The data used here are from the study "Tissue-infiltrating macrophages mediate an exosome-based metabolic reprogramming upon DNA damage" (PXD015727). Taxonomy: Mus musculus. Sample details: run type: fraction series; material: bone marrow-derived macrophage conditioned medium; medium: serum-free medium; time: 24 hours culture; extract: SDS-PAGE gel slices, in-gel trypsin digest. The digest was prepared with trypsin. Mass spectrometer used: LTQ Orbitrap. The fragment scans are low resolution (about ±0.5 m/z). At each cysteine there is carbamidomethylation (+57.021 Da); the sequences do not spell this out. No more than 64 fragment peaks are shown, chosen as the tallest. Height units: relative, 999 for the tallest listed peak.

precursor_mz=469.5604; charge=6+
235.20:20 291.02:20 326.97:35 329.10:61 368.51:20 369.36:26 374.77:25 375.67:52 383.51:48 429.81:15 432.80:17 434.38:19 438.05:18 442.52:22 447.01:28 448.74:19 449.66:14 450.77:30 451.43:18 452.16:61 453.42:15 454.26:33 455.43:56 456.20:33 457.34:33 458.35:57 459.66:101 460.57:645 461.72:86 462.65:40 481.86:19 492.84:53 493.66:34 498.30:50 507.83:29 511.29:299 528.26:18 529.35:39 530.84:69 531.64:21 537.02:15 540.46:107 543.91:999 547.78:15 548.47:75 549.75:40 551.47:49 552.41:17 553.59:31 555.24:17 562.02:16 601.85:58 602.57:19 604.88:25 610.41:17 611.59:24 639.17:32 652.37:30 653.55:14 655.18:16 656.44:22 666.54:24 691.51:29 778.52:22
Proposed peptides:
#1 VYM(+15.99)GHGGKPWVSDFNHPHYQAGRR: 0.90
Monoisotopic mass: 2811.3201 Da; Explained intensity: 1%; Bond coverage: 0 of 23; Measured neutral mass: 2811.319 Da; Residues the ladder does not order: V1-R24
Interpreted peaks: a(2) 235.20